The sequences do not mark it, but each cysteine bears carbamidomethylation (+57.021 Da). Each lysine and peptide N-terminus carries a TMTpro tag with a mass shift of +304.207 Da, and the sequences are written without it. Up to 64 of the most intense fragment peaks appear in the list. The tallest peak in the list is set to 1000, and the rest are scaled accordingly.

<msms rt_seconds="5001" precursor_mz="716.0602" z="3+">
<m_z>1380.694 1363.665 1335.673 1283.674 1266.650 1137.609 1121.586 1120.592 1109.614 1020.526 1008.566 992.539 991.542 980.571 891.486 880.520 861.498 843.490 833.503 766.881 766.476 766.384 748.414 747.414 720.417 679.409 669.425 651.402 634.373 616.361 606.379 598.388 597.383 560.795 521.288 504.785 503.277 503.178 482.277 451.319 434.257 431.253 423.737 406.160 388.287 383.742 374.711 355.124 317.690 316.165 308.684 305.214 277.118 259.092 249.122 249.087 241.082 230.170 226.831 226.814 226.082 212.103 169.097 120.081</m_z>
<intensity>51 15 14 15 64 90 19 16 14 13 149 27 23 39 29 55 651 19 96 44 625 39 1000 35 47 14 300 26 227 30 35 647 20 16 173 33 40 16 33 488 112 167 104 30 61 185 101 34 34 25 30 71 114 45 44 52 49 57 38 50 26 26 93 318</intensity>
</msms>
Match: ESLNLFEENPAFK
Confidence: confident
Other contenders: none close
Modifications: only the fixed ones
Molecular formula: C86[13C]14H154N18[15N]4O29
Mass error: -0.7 ppm
Bonds covered: 12 of 12
Protein match: dTDP-glucose 4,6-dehydratase (rmlB, Q6MLY4)
Taxon: Bdellovibrio bacteriovorus
Measured neutral mass: 2145.159 Da
Order not shown by the fragments: none
Labelled peaks: immonium F = 120.081, int(PA) = 169.097, int(NP) = 212.103, int(EE-H2O) = 241.082, int(FE-CO) = 249.122, int(EE) = 259.092, int(FE) = 277.118, whole tag = 305.214, int(PAF) = 316.165, y4++ = 383.742, int(FEE) = 406.160, b1 = 434.257, y1 = 451.319, b2-H2O = 503.277, b2 = 521.288, y7-H2O++ = 560.795, y2 = 598.388, a3 = 606.379, b3-H2O = 616.361, b3 = 634.373, y3 = 669.425, a4 = 720.417, b4 = 748.414, y4 = 766.476, a5 = 833.503, b5-H2O = 843.490, b5 = 861.498, y5 = 880.520, a6 = 980.571, b6-NH3 = 991.542, y6-NH3 = 992.539, b6 = 1008.566, a7 = 1109.614, b7-NH3 = 1120.592, y7-NH3 = 1121.586, b7 = 1137.609, b8 = 1266.650, b9-NH3 = 1363.665, b9 = 1380.694

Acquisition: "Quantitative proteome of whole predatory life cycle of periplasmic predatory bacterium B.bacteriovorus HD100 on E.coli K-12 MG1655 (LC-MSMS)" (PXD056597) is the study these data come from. Species sampled: Bdellovibrio bacteriovorus HD100. Recorded for this sample: strain: HD100 and K-12 MG1655; material: cell pellet; genotype: wild type; medium: Ca/HEPES buffer. Proteins were digested with trypsin. Analysis was carried out on Orbitrap Fusion Lumos.